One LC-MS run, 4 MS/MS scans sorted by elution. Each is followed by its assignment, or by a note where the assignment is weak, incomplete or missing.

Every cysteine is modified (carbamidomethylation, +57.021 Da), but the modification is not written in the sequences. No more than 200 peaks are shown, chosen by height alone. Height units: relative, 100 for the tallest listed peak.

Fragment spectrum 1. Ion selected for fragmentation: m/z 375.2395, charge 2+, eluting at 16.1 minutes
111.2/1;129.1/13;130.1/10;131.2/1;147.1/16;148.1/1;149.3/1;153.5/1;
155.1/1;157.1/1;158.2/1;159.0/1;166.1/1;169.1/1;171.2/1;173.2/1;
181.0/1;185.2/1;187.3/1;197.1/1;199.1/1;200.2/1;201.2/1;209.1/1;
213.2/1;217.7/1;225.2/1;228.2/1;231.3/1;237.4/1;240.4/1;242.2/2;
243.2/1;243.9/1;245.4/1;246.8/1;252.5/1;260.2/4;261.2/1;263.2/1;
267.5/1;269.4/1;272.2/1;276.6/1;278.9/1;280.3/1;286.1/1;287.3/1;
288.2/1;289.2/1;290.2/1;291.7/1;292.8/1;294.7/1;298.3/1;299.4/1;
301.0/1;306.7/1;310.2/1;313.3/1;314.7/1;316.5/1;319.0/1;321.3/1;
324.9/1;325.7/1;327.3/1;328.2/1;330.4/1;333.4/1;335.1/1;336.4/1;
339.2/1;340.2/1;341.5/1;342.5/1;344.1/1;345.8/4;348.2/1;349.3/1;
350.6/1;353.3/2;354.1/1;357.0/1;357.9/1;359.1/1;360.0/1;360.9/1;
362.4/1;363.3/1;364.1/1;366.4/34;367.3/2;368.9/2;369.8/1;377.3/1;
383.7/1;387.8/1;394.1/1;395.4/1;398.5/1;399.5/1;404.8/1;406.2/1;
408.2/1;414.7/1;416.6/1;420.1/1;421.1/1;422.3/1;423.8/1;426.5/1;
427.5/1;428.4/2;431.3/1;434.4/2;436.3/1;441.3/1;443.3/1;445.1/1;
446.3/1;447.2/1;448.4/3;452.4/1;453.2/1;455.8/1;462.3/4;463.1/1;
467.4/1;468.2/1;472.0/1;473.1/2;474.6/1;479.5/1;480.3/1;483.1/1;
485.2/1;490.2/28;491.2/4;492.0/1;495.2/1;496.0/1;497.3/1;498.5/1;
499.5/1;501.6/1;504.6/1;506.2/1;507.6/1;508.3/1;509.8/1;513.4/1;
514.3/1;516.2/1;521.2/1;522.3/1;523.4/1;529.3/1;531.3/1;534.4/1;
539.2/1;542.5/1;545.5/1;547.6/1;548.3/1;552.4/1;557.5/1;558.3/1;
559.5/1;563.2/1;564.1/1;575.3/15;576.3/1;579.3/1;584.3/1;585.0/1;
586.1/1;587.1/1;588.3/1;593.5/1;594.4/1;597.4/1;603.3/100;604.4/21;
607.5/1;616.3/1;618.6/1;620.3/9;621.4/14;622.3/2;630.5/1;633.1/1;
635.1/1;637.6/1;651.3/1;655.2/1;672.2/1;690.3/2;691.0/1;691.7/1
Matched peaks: -
Likeliest peptide: unidentified

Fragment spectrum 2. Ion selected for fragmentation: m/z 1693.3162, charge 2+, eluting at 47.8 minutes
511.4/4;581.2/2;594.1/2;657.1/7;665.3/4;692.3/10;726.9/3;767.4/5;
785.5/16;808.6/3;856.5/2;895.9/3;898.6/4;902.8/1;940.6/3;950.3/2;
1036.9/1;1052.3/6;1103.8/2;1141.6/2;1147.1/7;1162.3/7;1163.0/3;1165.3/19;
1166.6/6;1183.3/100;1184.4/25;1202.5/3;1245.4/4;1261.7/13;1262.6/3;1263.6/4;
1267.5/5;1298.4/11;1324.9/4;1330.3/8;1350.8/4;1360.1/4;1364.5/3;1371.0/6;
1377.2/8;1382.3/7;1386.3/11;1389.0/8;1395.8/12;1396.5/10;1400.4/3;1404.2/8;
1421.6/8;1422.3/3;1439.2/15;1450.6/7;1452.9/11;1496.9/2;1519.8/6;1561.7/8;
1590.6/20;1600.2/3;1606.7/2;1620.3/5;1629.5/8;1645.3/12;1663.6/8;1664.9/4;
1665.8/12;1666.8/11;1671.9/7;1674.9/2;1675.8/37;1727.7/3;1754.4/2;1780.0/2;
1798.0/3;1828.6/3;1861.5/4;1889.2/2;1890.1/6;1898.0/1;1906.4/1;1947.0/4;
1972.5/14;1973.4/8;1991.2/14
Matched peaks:
785.5	y(8)
898.6	y(9) +I
1395.8	y(14)
1496.9	y(15) +T
1324.9	y(25) 2+
1261.7	b(11)
1421.6	b(12) +C
1890.1	b(16)
1991.2	b(17) +T
1166.6	y(12)-NH3
1664.9	y(16)-H2O
1780.0	y(17)-NH3
1947.0	y(19)-H2O
1561.7	a(14)
1675.8	a(15)
1262.6	b(11) iso1
Likeliest peptide: AFQYVETHGEVCPANWTPDSPTIKPSPAASK (good, 90%)
PTMs: only the fixed ones
Calculated monoisotopic mass: 3384.6085 Da
Matched intensity: 22%

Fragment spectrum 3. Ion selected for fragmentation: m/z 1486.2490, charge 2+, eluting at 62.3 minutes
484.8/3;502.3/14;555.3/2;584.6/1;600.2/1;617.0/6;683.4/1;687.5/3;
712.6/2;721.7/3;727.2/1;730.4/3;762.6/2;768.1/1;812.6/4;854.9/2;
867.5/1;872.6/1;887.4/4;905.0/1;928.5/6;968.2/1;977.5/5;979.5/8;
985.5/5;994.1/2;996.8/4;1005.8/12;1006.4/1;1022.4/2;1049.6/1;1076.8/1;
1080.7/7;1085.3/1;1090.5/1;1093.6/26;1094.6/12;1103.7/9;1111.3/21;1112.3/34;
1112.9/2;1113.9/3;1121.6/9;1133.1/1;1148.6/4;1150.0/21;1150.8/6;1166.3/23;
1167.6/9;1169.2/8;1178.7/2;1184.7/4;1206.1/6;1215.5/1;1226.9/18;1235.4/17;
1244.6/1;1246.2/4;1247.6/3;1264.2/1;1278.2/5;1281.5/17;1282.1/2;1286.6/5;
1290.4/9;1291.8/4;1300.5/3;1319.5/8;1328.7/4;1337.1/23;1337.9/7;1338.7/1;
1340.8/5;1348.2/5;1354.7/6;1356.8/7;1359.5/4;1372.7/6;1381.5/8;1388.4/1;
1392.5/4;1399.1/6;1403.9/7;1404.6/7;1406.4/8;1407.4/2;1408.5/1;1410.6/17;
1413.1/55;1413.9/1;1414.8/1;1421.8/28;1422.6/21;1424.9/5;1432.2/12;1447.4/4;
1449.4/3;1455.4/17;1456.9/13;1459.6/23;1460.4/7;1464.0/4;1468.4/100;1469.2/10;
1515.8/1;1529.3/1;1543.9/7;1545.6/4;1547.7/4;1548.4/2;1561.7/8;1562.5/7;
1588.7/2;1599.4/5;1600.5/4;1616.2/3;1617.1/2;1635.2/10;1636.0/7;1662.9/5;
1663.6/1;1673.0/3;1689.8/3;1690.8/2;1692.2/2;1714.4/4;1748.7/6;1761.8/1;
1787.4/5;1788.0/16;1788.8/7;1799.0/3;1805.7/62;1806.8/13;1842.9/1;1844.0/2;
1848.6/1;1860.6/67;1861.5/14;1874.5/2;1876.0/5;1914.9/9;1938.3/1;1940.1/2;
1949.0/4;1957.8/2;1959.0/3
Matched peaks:
502.3	y(5)
617.0	y(6) +D
730.4	y(7) +L
1166.3	y(10) +CYI
1281.5	y(11) +D
1410.6	y(12) +E
1547.7	y(13) +H
1860.6	y(16) +LLS
1337.1	y(23) 2+
1421.8	y(25) 2+ +VA
1111.3	b(10)
1561.7	b(14)
1805.7	b(16) +ED
1121.6	b(19) 2+ +CYI
1235.4	b(21) 2+ +LD
1413.1	b(25) 2+
1392.5	y(12)-H2O
1093.6	b(10)-H2O
1319.5	b(12)-H2O
1094.6	b(10)-H2O iso1
1562.5	b(14) iso1
1806.8	b(16) iso1
1861.5	y(16) iso1
Likeliest peptide: EVATRPLTQDLLSHEDCYILDQGGLK (firm, 99%)
PTMs: only the fixed ones
Calculated monoisotopic mass: 2970.4757 Da
Matched intensity: 40%

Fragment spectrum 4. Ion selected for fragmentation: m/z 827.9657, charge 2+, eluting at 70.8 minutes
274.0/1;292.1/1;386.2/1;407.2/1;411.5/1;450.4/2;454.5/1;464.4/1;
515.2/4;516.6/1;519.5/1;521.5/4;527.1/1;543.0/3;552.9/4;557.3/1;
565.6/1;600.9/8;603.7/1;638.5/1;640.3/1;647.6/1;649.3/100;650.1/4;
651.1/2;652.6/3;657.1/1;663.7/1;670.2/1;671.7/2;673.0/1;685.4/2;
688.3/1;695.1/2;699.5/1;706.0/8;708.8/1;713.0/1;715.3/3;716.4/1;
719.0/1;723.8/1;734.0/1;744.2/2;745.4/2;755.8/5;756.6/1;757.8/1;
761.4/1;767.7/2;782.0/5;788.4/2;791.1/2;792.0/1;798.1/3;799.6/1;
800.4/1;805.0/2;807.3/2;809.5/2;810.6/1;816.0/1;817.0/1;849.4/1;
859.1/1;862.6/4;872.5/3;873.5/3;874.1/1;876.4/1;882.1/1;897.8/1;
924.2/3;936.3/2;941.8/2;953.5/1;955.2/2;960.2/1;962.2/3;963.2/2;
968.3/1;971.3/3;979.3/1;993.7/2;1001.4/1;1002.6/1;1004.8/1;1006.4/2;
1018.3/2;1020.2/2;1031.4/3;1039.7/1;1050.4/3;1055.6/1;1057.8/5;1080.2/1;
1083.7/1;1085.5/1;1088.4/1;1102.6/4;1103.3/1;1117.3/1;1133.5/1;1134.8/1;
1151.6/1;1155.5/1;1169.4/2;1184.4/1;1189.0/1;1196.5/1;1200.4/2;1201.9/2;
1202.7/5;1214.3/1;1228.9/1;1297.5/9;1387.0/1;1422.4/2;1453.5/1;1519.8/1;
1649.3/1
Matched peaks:
1200.4	y(12)
600.9	y(12) 2+
1297.5	y(13) +P
706.0	y(14) 2+ +L
649.3	b(6)
1031.4	b(10)
650.1	b(6) iso1
Likeliest peptide: LMLPPPPLTASGVFSK (speculative, 30%)

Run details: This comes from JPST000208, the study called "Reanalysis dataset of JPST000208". The biological material was derived from Homo sapiens. Sample conditions: material: cultured cells; health: colorectal cancer; mixed cell lines: SW480 (non-metastatic) and SW620 (metastatic). Enzyme used for proteolysis: trypsin. These spectra were measured on LTQ Orbitrap Velos. Fragment tolerance: 0.5 m/z.